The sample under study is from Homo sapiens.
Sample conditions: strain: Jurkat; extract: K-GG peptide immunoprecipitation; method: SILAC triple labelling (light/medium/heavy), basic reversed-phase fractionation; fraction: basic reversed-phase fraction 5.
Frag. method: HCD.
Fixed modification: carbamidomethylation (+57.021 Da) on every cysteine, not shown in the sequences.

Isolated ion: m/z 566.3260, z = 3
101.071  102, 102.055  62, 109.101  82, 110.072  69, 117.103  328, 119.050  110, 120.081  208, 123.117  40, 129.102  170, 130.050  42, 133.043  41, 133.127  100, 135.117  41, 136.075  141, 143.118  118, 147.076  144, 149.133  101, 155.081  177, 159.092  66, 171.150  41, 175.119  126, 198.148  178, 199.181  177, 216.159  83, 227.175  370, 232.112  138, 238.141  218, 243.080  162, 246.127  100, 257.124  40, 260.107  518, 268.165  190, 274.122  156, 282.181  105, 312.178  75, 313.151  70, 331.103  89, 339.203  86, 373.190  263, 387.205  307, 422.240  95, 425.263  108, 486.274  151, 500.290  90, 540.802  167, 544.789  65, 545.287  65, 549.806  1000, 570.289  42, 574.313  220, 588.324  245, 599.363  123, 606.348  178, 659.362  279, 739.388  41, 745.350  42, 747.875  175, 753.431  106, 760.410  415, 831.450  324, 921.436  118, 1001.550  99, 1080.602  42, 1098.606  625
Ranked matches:
#1 VCLLIPGLATAYIHR: 0.99
Modified residues: only the fixed ones
Formula: C78H129N21O19S
Calculated monoisotopic mass: 1695.9494 Da
Precursor mass error: +4.0 ppm
From protein: NADH dehydrogenase [ubiquinone] 1 alpha subcomplex subunit 1 (NDUFA1, O15239)
Species: Homo sapiens
Annotated peaks:
immonium H 110.072
immonium C(cam) 133.043
immonium Y 136.075
int(PG) 155.081
y1 175.119
int(LL-CO) 199.181
int(LL) 227.175
a2 232.112
int(CL-CO) 246.127
b2 260.107
int(IPG) 268.165
int(CL) 274.122
y2 312.178
int(PGLA) 339.203
b3 373.190
int(CLL) 387.205
y3 425.263
b4 486.274
int(CLLI) 500.290
y10-H2O++ 540.802
y10++ 549.806
y4 588.324
b5 599.363
y11++ 606.348
y5 659.362
b7 753.431
y6 760.410
y7 831.450
y9 1001.550
y10-H2O 1080.602
y10 1098.606